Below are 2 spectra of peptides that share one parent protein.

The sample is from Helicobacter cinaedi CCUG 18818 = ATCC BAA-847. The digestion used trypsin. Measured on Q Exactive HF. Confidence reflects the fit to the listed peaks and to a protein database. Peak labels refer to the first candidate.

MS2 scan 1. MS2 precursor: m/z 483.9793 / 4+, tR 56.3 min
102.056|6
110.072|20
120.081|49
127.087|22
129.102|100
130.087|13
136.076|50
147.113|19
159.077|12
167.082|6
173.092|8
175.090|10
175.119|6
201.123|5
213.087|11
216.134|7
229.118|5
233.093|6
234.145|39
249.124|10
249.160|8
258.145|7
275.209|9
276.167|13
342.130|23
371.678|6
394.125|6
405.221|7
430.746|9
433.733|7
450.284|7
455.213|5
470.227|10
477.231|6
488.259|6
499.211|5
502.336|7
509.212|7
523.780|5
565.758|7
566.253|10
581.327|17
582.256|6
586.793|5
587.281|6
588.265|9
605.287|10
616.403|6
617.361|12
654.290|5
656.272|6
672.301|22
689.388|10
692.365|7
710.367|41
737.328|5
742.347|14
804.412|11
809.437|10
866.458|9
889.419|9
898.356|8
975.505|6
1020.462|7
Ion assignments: 102.06 imm(E), 110.07 imm(H), 120.08 imm(F), 129.10 y1-H2O, 130.09 y1-NH3, 147.11 y1, 175.09 y3²⁺, 216.13 y2-H2O, 234.15 y2, 342.13 int(PDE), 371.68 y6²⁺, 455.21 int(PDEI), 470.23 int(KPDE), 477.23 y4, 509.21 int(HQQD), 565.76 y9-H2O²⁺, 566.25 y9-NH3²⁺, 587.28 y5-H2O, 588.27 y5-NH3, 605.29 y5, 654.29 b6-H2O, 672.30 b6, 742.35 y6, 889.42 y7, 1020.46 y8
Suggested sequence: AMKPDEIQMFHQQDSK, 0.99

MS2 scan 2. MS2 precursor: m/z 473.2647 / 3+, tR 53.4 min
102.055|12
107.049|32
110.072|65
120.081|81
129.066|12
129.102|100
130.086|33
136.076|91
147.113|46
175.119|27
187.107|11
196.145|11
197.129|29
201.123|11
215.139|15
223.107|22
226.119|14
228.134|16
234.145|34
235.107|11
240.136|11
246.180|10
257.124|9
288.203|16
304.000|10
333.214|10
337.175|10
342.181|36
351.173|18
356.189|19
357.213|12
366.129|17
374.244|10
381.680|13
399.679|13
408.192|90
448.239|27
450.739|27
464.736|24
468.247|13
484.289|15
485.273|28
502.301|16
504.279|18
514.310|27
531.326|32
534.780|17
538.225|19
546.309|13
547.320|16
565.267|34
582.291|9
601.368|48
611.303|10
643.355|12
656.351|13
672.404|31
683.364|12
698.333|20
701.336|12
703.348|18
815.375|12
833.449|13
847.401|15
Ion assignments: 120.08 b2-H2O²⁺, 129.10 y1-H2O, 130.09 y1-NH3, 147.11 y1, 240.14 b2-NH3, 246.18 y2, 357.21 y3-NH3, 374.24 y3, 468.25 b4-NH3, 484.29 y4-H2O, 485.27 b4, 502.30 y4, 582.29 b5-NH3, 601.37 y5, 672.40 y6
Suggested sequence: QKLDNFAVQQVK, 0.99

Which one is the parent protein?
Uncharacterized protein (HCBAA847_1446, A0AAI8MNC9).

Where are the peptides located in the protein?
QKLDNFAVQQVK (307-318), AMKPDEIQMFHQQDSK (367-382).

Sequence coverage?
3%, that is 28 of 895 residues.